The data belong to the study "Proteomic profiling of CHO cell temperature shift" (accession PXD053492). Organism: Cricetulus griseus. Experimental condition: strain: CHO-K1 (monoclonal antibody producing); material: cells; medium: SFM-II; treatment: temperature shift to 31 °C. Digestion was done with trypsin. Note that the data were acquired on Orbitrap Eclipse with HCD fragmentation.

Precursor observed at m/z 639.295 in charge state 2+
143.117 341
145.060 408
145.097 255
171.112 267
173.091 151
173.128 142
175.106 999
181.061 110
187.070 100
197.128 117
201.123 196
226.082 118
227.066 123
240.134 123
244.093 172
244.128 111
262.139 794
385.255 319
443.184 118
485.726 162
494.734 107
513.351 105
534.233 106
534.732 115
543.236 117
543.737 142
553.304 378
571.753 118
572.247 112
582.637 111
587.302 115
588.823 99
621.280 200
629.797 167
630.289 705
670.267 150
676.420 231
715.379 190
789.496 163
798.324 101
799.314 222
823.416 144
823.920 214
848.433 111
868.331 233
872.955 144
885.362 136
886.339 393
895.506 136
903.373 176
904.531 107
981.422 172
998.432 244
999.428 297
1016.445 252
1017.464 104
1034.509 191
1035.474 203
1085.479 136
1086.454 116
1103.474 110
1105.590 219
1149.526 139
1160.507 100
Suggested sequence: QDGEKEESLSGV (0.99)
Mods: none | Molecular formula: C51H84N14O24 | Monoisotopic mass: 1276.5783 Da | Intensity explained: 58% | Protein match: High-mobility group nucleosome binding domain 5 (Hmgn5, G3I1P6) | Taxon: Cricetulus griseus
Annotated peaks:
145.060 int(SG)
173.128 int(SL-CO)
175.106 y2
187.070 int(GE)
201.123 int(SL)
226.082 b2-H2O
227.066 b2-NH3
244.093 b2
244.128 y3-H2O
262.139 y3
443.184 b8-H2O^2
543.236 b10-H2O^2
543.737 b10-NH3^2
571.753 b11-H2O^2
572.247 b11-NH3^2
630.289 p-H2O^2
670.267 b6-NH3
798.324 b7-H2O
799.314 b7-NH3
848.433 y8
885.362 b8-H2O
886.339 b8-NH3
903.373 b8
998.432 b9-H2O
999.428 b9-NH3
1016.445 b9
1017.464 y10-NH3
1034.509 y10
1085.479 b10-H2O
1086.454 b10-NH3
1103.474 b10
1149.526 y11
1160.507 b11